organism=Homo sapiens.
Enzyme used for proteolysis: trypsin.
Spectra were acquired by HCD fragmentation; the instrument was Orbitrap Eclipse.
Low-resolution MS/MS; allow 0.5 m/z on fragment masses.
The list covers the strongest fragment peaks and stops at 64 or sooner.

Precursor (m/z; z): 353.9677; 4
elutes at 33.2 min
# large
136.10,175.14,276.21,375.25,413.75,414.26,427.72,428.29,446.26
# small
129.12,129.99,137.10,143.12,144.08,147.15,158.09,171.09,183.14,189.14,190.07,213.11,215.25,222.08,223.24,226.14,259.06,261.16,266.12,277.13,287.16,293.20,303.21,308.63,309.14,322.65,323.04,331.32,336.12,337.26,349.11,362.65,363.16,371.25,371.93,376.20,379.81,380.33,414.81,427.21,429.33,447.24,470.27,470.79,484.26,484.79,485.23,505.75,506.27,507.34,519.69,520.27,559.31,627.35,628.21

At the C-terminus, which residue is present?
That is arginine (R).

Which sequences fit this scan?
YRPRAPIIAVTR (99%)

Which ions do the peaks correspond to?
  413.75 b11+++
  446.26 y4
  427.72 b7++
  276.21 y2
  375.25 y3
  136.10 imm. Y
  175.14 y1
  371.25 b6++
  484.26 b8++
  303.21 b2-NH3
  259.06 y2-NH3
  447.24 y4 13C
  376.20 y3 13C
  559.31 y5

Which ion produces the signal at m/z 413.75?
The ion at m/z 413.75 is b11+++, corresponding to the first 11 residues (YRPRAPIIAVT), charge 3+.

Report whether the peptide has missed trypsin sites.
The peptide has 1, after R4.

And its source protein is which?
Pyruvate kinase PKM (PKM, P14618), residues 444 to 455.

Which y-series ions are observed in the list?
y1, y2, y3, y4 and y5.